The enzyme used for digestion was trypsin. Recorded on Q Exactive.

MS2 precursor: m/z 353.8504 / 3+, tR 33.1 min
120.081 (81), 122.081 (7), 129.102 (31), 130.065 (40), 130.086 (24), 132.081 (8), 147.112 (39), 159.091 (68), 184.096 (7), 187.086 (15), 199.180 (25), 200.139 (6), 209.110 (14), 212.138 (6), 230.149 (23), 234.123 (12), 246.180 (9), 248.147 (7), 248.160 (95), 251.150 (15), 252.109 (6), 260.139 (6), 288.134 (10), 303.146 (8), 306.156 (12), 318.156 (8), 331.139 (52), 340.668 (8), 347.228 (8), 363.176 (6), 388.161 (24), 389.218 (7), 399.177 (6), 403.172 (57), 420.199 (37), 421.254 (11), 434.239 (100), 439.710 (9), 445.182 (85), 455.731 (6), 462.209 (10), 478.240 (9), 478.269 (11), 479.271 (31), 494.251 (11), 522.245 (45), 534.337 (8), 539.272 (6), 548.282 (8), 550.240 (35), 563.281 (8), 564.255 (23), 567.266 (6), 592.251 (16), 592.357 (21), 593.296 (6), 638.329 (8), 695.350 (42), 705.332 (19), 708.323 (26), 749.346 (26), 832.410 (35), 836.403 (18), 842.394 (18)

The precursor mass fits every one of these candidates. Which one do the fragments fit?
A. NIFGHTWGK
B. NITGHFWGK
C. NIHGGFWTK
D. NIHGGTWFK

Best fit: C
The b and y ions that match come to 2 for A, 2 for B, 6 for C and 4 for D.

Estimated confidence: 99%
Explained peaks: {"147.112": "y_1 +K", "248.160": "y_2 +T", "434.239": "y_3 +W", "638.329": "y_5 +GF", "695.350": "y_6 +G", "832.410": "y_7 +H", "129.102": "y_1-H2O", "130.086": "y_1-NH3", "230.149": "y_2-H2O", "209.110": "y_3-NH3²⁺", "462.209": "b_5-NH3", "200.139": "a_2", "252.109": "int. HGG", "399.177": "int. HGGF", "120.081": "imm. F", "159.091": "imm. W"}